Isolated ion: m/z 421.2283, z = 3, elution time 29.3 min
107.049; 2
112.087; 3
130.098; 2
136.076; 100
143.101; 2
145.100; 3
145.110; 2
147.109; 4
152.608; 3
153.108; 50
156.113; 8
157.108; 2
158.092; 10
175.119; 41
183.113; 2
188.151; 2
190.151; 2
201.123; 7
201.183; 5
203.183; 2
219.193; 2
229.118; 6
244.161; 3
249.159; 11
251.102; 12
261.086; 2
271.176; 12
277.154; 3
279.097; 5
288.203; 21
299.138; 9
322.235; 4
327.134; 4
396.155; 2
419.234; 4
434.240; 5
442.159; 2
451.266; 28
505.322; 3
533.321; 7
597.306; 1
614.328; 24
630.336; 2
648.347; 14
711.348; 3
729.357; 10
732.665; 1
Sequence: (+304.21)-DLDYYLR
Confidence in the match: 0.99
Explained intensity: 76%; Protein match: Allophycocyanin beta subunit (apcB, B0JRU8); Organism: Microcystis aeruginosa
Assigned peaks:
mz,ion
112.087,immonium R-NH3
136.076,immonium Y
157.108,y1-H2O+
158.092,y1-NH3+
175.119,y1+
201.123,LD-CO internal
229.118,LD internal
249.159,YL-CO internal
251.102,DY-CO internal
271.176,y2-NH3+
277.154,YL internal
279.097,DY internal
288.203,y2+
299.138,YY-CO internal
327.134,YY internal
434.240,y3-NH3+
442.159,DYY internal
451.266,y3+
533.321,b2+
597.306,y4-NH3+
614.328,y4+
630.336,b3-H2O+
648.347,b3+
711.348,y5-H2O+
729.357,y5+

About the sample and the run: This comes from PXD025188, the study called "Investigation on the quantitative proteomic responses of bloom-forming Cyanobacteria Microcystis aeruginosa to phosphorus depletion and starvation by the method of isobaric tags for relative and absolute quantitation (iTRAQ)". Organism of origin: Microcystis aeruginosa. Experimental condition: strain: FACHB-905; material: cells; medium: BG-11 with varied phosphorus; time: 7 days; mixed conditions: phosphorus 5.4 mg/L (2 replicates), 0.054 mg/L (3 replicates), 0 mg/L (3 replicates); fraction: SCX fraction 5. Enzymatic digestion was performed using trypsin. Instrument and fragmentation method: Q Exactive HF, HCD.